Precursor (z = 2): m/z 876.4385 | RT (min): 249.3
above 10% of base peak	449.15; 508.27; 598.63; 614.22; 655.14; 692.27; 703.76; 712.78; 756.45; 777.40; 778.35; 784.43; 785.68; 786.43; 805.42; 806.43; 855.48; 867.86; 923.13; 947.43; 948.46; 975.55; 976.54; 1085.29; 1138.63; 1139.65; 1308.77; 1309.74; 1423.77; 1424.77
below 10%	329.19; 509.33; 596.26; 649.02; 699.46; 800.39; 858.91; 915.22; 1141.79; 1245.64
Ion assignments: 329.19: y2 | 614.22: y5 | 777.40: y6 | 947.43: y8 | 508.27: b2 | 692.27: b4 | 805.42: b5 | 975.55: b7 | 1138.63: b8 | 1308.77: b10 | 1423.77: b11 | 596.26: y5-H2O | 806.43: b5 13C
Likeliest peptide: (+229.16)-YDPSIGIYGLDFY (high, 99%)
Modified residues: a TMT 6/10/11-plex tag on the N-terminus; Monoisotopic mass: 1750.8657 Da; Intensity explained: 34%; Backbone bonds with an ion: 7 of 12; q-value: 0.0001; Protein match: Large ribosomal subunit protein uL5 (Rpl11, P62914); Location: 119-131; Order taken from the database: Y1-D2, P3-S4, G6-I7, G9-L10, F12-Y13

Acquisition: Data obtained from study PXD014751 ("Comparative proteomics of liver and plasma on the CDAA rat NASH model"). The sample originates from Rattus norvegicus. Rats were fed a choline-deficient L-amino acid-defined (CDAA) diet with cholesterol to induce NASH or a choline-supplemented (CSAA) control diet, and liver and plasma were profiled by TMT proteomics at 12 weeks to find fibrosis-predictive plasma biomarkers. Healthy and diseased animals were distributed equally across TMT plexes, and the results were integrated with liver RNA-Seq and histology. Sample conditions: strain: Han Wistar (RjHan:WI); time: 12 weeks on diet; diet: CDAA and CSAA animals mixed in one TMT plex. Peptides were generated by digestion with trypsin. The measurements used Orbitrap Fusion Lumos as the mass spectrometer and CID for fragmentation. MS2 resolution: low (0.5 m/z tolerance).